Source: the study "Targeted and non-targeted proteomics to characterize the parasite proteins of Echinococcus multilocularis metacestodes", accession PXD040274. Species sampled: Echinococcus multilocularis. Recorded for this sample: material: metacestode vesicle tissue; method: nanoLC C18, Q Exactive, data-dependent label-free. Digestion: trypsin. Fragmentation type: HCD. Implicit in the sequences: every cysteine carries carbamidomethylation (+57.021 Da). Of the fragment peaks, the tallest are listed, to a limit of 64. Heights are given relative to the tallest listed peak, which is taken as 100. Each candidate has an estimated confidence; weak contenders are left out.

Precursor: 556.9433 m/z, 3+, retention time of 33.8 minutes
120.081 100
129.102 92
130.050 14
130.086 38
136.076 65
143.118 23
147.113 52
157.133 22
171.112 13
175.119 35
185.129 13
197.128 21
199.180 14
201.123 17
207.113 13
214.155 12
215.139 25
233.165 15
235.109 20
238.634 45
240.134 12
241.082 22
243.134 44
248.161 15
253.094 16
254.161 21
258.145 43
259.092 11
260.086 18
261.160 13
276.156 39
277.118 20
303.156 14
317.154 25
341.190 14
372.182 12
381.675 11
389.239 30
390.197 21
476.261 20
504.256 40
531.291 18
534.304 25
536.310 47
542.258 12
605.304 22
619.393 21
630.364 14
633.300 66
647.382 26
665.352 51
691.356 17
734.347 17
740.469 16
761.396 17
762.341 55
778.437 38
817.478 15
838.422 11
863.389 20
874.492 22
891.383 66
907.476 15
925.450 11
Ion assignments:
| m/z | ion |
|---|---|
| 120.081 | imm F |
| 129.102 | y1-H2O |
| 130.086 | y1-NH3 |
| 136.076 | imm Y |
| 147.113 | y1 |
| 215.139 | internal-EL-CO |
| 233.165 | internal-FL-CO |
| 241.082 | internal-EE-H2O |
| 243.134 | internal-EL |
| 254.161 | b2 |
| 258.145 | y2-H2O |
| 259.092 | internal-EE |
| 261.160 | internal-FL |
| 276.156 | y2 |
| 277.118 | internal-EF |
| 317.154 | b5++ |
| 341.190 | b3 |
| 381.675 | b6++ |
| 389.239 | y3 |
| 476.261 | a4 |
| 504.256 | b4 |
| 536.310 | y4 |
| 605.304 | a5 |
| 633.300 | b5 |
| 665.352 | y5 |
| 734.347 | a6 |
| 762.341 | b6 |
| 778.437 | y6 |
| 863.389 | a7 |
| 891.383 | b7 |
| 907.476 | y7 |
Proposed sequence: PRSYEEELEFLEK [confident]
Modifications: none
Theoretical neutral mass: 1667.8043 Da
Intensity explained: 66%
Bonds covered: 11 of 12
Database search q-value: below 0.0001
Source protein: RNA-splicing ligase RtcB homolog (EmuJ_001000200, A0A068YG30)
Location: 2-14
Organism: Echinococcus multilocularis